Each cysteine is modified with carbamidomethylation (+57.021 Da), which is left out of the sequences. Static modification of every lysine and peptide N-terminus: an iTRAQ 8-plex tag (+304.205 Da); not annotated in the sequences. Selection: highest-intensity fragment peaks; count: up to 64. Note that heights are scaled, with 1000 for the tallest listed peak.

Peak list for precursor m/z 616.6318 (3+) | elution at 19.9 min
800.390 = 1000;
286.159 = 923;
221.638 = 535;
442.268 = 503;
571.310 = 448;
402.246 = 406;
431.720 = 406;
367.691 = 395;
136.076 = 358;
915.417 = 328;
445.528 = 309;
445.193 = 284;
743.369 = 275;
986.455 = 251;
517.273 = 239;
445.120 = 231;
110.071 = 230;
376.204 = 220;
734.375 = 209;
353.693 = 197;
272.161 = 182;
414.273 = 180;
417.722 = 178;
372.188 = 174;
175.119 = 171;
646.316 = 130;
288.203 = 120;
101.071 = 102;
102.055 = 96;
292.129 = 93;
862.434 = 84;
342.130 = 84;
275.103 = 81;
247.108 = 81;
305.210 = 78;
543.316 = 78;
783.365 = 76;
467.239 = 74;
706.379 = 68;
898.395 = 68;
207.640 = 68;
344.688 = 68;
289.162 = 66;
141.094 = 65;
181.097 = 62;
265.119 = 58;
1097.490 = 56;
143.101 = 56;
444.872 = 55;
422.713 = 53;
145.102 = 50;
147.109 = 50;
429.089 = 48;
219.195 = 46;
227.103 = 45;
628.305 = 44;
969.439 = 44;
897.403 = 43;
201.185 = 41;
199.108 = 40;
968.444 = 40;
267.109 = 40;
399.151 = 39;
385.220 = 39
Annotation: 175.119 y1 +R, 289.162 y2 +N, 402.246 y3 +L, 517.273 y4 +D, 646.316 y5 +E, 743.369 y6 +P, 372.188 y6++, 800.390 y7 +G, 915.417 y8 +N(deam), 986.455 y9 +A, 442.268 b1 +H, 221.638 b1++, 571.310 b2 +E, 286.159 b2++, 734.375 b3 +Y, 367.691 b3++, 862.434 b4 +Q, 431.720 b4++, 467.239 b5++ +A, 385.220 y3-NH3, 628.305 y5-H2O, 783.365 y7-NH3, 897.403 y8-H2O, 898.395 y8-NH3, 968.444 y9-H2O, 1097.490 y10-NH3, 422.713 b4-H2O++, 414.273 a1, 543.316 a2, 706.379 a3, 199.108 internal PE-CO, 227.103 internal PE, 292.129 internal YQ, 342.130 internal PED, 399.151 internal N(deam)GPE, 101.071 immonium Q, 102.055 immonium E, 110.071 immonium H, 136.076 immonium Y, 305.210 cleaved tag, 969.439 y9-H2O 13C
First choice: HEYQAN(deam)GPEDLNR, firm, 99%
Formula: C71[13C]7H118N23[15N]O28; Calculated mass: 1846.8753 Da; Error: -0.9 ppm; Intensity explained: 77%; Backbone bonds with an ion: 12 of 12; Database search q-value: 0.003; Residues the ladder does not order: none

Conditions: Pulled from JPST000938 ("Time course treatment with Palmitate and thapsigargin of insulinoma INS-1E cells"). Biological source: Rattus rattus. Experimental condition: material: INS-1E insulinoma cells; strain: INS-1E. enzyme=trypsin. Peptides were fragmented with HCD and the spectra were recorded on LTQ Orbitrap Velos.